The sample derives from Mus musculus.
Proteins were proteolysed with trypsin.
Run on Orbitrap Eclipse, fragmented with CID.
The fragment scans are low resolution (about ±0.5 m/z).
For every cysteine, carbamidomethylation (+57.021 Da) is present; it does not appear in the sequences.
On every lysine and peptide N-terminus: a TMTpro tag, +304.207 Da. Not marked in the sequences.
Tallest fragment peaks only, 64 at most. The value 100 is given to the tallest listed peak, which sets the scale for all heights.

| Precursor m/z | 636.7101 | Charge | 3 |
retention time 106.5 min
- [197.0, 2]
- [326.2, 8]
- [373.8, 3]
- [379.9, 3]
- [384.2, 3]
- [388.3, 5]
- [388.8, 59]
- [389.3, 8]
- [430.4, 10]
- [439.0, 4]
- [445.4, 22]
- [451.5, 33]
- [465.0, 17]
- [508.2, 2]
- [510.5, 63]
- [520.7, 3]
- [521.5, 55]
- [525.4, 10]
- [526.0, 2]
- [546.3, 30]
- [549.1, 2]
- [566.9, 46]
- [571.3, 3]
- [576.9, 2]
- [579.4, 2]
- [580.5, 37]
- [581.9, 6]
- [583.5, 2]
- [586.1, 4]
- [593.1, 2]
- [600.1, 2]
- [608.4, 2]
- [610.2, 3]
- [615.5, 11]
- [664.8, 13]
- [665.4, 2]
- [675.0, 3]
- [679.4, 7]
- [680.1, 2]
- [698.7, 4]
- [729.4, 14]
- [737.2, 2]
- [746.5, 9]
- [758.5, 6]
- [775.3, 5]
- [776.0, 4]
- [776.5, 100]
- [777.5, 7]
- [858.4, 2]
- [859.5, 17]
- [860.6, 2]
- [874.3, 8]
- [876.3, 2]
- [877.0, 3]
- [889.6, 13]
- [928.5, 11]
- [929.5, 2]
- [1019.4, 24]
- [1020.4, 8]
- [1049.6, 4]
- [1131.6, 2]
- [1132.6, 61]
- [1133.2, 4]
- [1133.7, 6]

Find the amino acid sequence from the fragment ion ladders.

The precursor ion (m/z 636.7101, charge 3+) has a neutral mass of 1907.108 Da.

Beginning at water plus a proton (19.018), read the y ions from the C-terminus:
y1 451.5: +432.5 = K(+304.21)
y2 580.5: +129.0 = E
y3 679.4: +98.9 = V
y4 776.5: +97.1 = P
y5 889.6: +113.1 = L/I
y6 1049.6: +160.0 = C(+57.02)
Last y ion to whole peptide (MH+): 858.5 = a gap of unknown composition

The b-ion series, read from the N-terminus, with a start of 1.007 (one proton):
b 746.5: +745.5 = a gap of unknown composition
b 859.5: +113.0 = L/I
b 1019.4: +159.9 = C(+57.02)
b 1132.6: +113.2 = L/I

Together the steps give (745.5 Da)LCLPVEK, with each open stretch written as its mass. Leu and Ile weigh the same, so both are written L.

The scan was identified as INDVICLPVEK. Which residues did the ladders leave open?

745.5: (+304.21)-INDV, 745.429 by calculation
Whole peptide: calculated 1907.105 Da, measured 1907.108.

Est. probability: 99%
Peak identities: 451.5 = y(1) | 580.5 = y(2) | 679.4 = y(3) | 776.5 = y(4) | 388.8 = y(4)++ | 889.6 = y(5) | 445.4 = y(5)++ | 1049.6 = y(6) | 525.4 = y(6)++ | 581.9 = y(7)++ | 746.5 = b(4) | 859.5 = b(5) | 430.4 = b(5)++ | 1019.4 = b(6) | 510.5 = b(6)++ | 1132.6 = b(7) | 566.9 = b(7)++ | 615.5 = b(8)++ | 664.8 = b(9)++ | 758.5 = y(4)-H2O | 729.4 = b(10)++ or b(4)-NH3 | 777.5 = y(4) isotope | 860.6 = b(5) isotope | 1020.4 = b(6) isotope